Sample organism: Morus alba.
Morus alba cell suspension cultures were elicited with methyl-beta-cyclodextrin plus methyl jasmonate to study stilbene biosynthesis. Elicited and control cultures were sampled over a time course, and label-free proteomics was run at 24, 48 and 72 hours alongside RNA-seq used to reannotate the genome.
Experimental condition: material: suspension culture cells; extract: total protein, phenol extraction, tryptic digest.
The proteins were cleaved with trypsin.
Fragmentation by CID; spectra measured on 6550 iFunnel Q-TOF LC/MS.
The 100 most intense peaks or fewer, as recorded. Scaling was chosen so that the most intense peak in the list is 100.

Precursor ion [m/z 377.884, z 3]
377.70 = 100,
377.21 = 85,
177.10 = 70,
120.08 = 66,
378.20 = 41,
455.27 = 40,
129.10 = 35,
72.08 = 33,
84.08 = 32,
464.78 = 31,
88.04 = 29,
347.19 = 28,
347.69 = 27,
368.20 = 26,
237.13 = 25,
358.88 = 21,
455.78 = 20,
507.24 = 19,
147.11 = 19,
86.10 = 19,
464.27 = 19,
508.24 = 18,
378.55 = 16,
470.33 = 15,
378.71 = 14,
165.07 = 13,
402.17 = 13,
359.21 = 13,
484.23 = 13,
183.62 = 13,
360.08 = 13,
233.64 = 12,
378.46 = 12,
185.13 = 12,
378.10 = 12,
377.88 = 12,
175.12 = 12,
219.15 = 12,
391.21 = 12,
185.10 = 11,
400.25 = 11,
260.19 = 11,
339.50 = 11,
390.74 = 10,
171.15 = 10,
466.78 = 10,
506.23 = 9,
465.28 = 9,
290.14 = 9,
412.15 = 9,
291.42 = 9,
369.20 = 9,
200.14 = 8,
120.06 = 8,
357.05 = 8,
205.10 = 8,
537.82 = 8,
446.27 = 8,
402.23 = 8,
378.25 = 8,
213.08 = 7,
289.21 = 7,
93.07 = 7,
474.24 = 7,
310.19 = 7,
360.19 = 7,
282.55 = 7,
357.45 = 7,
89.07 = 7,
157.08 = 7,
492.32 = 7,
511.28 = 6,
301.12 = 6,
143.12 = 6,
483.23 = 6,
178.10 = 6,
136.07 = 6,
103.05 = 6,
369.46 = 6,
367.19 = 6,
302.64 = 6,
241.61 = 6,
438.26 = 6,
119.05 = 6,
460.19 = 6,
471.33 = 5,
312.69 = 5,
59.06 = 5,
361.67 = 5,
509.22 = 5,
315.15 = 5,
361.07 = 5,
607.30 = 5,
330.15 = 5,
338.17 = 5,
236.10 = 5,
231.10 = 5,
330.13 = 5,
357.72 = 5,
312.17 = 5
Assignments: 147.11 is y1, 260.19 is y2, 470.33 is y4, 464.27 is y8++, 537.82 is y9++, 358.88 is y9+++, 205.10 is b2, 129.10 is y1-H2O, 390.74 is y7-H2O++, 455.27 is y8-H2O++, 177.10 is a2, 377.88 is precursor+++, 330.13 is EEA internal, 84.08 is imm(K-NH3), 86.10 is imm(L/I), 120.08 is imm(F), 359.21 is y9+++ iso1, 455.78 is y8-H2O++ iso1
ID: GFEEAKPLIK (prob. 0.90)
Formula: C53H86N12O15; Share of listed intensity explained: 29%; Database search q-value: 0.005; Protein match: Dienelactone hydrolase domain-containing protein (L484_010046, W9RU12); Protein positions: 129-138; Order not fixed by the main ion series: E3-K6, P7-L8